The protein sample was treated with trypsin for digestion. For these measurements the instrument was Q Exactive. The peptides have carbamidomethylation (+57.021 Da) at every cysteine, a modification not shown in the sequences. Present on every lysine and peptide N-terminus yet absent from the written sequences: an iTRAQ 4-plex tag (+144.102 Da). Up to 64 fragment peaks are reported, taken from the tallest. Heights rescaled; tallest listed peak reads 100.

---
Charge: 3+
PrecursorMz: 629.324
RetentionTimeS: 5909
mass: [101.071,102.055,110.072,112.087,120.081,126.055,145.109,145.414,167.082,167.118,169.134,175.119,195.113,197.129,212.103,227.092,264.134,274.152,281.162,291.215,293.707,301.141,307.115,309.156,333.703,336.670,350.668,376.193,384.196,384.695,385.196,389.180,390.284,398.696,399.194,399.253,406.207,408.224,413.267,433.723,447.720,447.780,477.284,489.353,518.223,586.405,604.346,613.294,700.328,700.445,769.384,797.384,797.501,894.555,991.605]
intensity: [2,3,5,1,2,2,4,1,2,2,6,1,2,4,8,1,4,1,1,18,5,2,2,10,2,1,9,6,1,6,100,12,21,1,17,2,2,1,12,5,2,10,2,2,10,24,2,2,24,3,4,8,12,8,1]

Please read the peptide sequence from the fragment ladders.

The uncharged mass of the precursor at m/z 629.324 (3+) is 1884.950 Da.

y series, read from the C-terminus, beginning at water plus a proton (19.018):
y1 291.215: +272.197 = K(+144.10)
y2 390.284: +99.069 = V
y3 489.353: +99.069 = V
y4 586.405: +97.052 = P
y5 700.445: +114.040 = N
y6 797.501: +97.056 = P
y7 894.555: +97.054 = P
y8 991.605: +97.050 = P
Final y -> MH+: 894.35 = residues left unassigned

From the N-terminus, the b series, with one proton (1.007) as its origin:
b1 274.152: +273.145 = E with the terminal +144.10
b2 389.180: +115.028 = D
b3 518.223: +129.043 = E

From b 518.223, y 991.605 and the neutral mass: 377.14 = residues left unassigned

What the steps support is EDE<gap 377.14>PPPNPVVK; they leave the rest open.

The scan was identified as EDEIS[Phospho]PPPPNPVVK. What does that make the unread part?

- IS[Phospho]P: calculated 377.135, observed 377.14
The whole peptide comes to 1884.948 Da, against 1884.950 measured.

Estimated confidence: very high
Ion assignments: 291.22 -> y1, 390.28 -> y2, 489.35 -> y3, 586.41 -> y4, 293.71 -> y4++, 700.45 -> y5, 797.50 -> y6, 399.25 -> y6++, 894.56 -> y7, 447.78 -> y7++, 991.61 -> y8, 274.15 -> b1, 389.18 -> b2, 518.22 -> b3, 613.29 -> b4-H2O, 700.33 -> b5-H3PO4, 797.38 -> b6-H3PO4, 167.12 -> PP-CO internal, 169.13 -> PV-CO internal, 195.11 -> PP internal, 197.13 -> PV internal, 212.10 -> PN internal, 309.16 -> PPN internal, 406.21 -> PPPN internal, 408.22 -> PNPV internal, 604.35 -> PPNPVV internal, 102.06 -> E immonium, 145.11 -> whole tag